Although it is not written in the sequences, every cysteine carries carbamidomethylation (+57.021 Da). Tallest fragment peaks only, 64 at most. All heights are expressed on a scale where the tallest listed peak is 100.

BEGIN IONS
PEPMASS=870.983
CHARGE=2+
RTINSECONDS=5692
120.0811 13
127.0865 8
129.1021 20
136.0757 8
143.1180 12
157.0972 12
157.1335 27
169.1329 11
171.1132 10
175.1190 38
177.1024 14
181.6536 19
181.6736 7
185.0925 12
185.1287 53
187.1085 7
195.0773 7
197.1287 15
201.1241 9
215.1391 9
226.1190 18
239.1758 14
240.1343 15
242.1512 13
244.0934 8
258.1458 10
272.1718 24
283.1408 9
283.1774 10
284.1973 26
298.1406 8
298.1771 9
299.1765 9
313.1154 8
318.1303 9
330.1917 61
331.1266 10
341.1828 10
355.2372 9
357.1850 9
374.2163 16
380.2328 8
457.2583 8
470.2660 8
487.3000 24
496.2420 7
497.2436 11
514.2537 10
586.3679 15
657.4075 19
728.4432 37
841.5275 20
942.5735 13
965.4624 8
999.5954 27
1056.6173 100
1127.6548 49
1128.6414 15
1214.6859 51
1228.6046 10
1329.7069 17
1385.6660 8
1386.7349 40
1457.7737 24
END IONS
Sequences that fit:
  IAVAGDSAGGTIAAVIAQR (confident)
Formula: C74H129N23O25
Bonds covered: 16 of 18
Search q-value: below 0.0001
From protein: Esterase LipI (lipI, P71668)
Organism: Mycobacterium tuberculosis
Observed mass: 1739.951 Da
Stretches of unproven order: I1-A2, A17-Q18
Identified fragments:
175.1190: y1
374.2163: y3
487.3000: y4
586.3679: y5
657.4075: y6
728.4432: y7
841.5275: y8
942.5735: y9
999.5954: y10
1056.6173: y11
1127.6548: y12
1214.6859: y13
1329.7069: y14
1386.7349: y15
1457.7737: y16
185.1287: b2
284.1973: b3
355.2372: b4
357.1850: y3-NH3
157.1335: a2
143.1180: AV-CO internal
171.1132: AV internal
197.1287: TI-H2O internal
215.1391: TI internal
242.1512: AVA internal
244.0934: AGD internal
331.1266: AGDS internal

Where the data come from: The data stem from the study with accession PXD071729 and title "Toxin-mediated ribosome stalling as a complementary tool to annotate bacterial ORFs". Sample organism: Mycobacterium tuberculosis H37Rv. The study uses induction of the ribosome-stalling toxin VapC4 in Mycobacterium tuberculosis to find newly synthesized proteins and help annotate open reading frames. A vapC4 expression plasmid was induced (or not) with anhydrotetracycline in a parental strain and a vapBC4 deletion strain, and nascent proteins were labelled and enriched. The protein sample was treated with trypsin for digestion. The peptides were measured on Orbitrap Eclipse.